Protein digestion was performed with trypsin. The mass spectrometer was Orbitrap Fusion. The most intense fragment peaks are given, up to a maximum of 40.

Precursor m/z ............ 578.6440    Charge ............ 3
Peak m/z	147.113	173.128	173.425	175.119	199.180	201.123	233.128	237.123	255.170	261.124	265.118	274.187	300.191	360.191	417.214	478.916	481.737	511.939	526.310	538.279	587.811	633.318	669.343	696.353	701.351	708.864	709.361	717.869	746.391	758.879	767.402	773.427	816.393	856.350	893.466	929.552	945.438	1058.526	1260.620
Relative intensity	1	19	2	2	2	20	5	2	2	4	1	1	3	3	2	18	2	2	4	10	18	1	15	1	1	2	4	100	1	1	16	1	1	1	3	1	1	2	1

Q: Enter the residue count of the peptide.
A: Peptide length = 15 residues.

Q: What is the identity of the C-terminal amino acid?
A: Arginine, R.

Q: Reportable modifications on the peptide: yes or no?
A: None to report.

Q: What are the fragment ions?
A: {"y1": 175.119, "y7^2": 417.214, "y8^2": 481.737, "y9^2": 538.279, "y10^2": 587.811, "y11^2": 669.343, "y12^2": 717.869, "y12^3": 478.916, "y13^2": 767.402, "y13^3": 511.939, "b2": 201.123, "b3": 300.191, "y7-NH3": 816.393, "y8-NH3": 945.438, "y9-NH3": 1058.526, "y12-H2O^2": 708.864, "y12-NH3^2": 709.361, "a2": 173.128, "internal PY-CO": 233.128, "internal PY": 261.124, "internal VPY": 360.191}

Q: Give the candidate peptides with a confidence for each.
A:
1. SLVPYVIEQTSRGER 99%